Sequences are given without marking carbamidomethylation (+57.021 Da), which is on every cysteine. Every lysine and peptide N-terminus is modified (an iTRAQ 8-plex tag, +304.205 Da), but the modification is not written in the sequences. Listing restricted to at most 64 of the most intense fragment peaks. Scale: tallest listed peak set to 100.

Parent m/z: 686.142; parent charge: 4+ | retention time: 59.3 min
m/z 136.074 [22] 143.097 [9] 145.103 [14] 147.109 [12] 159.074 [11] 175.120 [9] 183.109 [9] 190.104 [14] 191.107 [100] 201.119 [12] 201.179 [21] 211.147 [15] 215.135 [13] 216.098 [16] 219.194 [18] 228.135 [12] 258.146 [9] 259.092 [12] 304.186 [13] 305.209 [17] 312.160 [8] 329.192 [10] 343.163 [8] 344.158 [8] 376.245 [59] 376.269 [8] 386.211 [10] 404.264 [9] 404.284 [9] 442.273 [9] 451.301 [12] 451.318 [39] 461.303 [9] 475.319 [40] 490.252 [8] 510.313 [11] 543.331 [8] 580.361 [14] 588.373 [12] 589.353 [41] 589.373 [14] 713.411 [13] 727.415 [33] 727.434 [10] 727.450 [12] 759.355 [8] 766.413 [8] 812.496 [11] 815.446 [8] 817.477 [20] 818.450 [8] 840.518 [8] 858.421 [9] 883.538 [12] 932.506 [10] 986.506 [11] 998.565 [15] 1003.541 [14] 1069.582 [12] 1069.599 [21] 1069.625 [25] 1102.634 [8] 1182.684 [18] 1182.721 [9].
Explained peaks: 451.32: y_1 +K, 580.36: y_2 +E, 727.43: y_3 +F, 840.52: y_4 +I, 713.41: y_10^2+, 376.25: b_1 +A, 475.32: b_2 +V, 589.35: b_3 +N, 817.48: b_5 +ID, 932.51: b_6 +N[Deamidated], 1003.54: b_7 +A, 986.51: b_7-NH3, 258.15: internal-TGV, 343.16: internal-NID
Suggested sequence: AVNIDN[Deamidated]AVTLTGVISQIFEK (near certain, 98%)
Chemical formula: C109[13C]14H205N29[15N]2O38
Calculated monoisotopic mass: 2740.5472 Da
Intensity explained: 29%
Bonds covered: 11 of 19
Observed mass: 2740.539 Da
Order not shown by the fragments: I4-D5, V8-L10, T11-Q16

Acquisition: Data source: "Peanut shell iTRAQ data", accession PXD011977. The sample was taken from Arachis hypogaea. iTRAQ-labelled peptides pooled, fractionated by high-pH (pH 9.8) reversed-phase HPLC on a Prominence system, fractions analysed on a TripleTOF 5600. The sample: run type: fraction series; material: shell; extract: high-pH reversed-phase peptide fraction; itraq channels: mixed treatment conditions. The sample was digested using trypsin. Acquisition was done on TripleTOF 5600.